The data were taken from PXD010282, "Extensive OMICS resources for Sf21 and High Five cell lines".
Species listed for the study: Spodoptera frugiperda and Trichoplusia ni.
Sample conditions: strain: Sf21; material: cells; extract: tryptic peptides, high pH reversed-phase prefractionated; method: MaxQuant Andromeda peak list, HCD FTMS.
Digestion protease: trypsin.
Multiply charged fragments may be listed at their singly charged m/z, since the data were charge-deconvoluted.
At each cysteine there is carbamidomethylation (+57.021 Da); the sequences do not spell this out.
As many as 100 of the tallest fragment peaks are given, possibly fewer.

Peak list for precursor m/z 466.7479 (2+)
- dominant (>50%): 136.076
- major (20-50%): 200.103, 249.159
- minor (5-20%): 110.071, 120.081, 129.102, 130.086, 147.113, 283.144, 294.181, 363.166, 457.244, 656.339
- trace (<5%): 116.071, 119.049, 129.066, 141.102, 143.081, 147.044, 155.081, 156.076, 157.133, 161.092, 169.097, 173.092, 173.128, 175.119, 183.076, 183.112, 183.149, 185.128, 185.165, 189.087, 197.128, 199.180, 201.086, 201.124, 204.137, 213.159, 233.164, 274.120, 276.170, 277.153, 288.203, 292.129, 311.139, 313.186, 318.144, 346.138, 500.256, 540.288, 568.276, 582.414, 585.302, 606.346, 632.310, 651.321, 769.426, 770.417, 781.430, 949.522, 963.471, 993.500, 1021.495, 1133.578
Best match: YIAQYFK (99%)
Modifications: none | Mass error: +1.0 ppm | Intensity explained: 76% | Bond coverage: 6 of 6
Annotated peaks: Y immonium = 136.076, a2 = 249.159, internal AQ = 200.103, F immonium = 120.081, y5 = 656.339, y2 = 294.181, y1 = 147.113, y1-H2O = 129.102, y3 = 457.244, internal AQY = 363.166, y1-NH3 = 130.086, internal YF-CO = 283.144, internal IAQ = 313.186, b2 = 277.153, y4-NH3 = 568.276, y2-H2O = 276.170, y6 = 769.426, internal YF = 311.139, y4 = 585.302, internal IA = 185.128, internal IA-CO = 157.133, internal QY = 292.129